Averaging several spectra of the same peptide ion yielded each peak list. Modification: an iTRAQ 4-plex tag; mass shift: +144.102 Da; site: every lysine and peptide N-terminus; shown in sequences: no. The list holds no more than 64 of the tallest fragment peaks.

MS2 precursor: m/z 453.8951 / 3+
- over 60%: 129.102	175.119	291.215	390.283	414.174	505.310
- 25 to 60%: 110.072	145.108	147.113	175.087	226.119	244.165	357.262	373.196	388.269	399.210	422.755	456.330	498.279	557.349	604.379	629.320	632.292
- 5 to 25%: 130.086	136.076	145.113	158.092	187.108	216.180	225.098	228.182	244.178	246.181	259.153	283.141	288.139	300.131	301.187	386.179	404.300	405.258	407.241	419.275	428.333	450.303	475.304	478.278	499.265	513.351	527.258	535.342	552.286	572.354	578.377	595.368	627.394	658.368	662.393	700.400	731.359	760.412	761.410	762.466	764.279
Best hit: NNW[Oxidation]GVMVSHR
Est. probability: 0.99
Share of listed intensity explained: 25%
Bond coverage: 7 of 9
Order not fixed by the main ion series: W3-G4, S8-H9
Peak identities:
m/z 110.072: immonium H
m/z 145.108: intact tag
m/z 158.092: y1-NH3
m/z 175.119: y1
m/z 259.153: b1
m/z 288.139: int(GVM)
m/z 373.196: b2
m/z 399.210: y3
m/z 498.279: y4
m/z 629.320: y5
m/z 632.292: b4
m/z 731.359: b5

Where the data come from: Sample origin: Plasmodium falciparum. Fragmentation technique: HCD.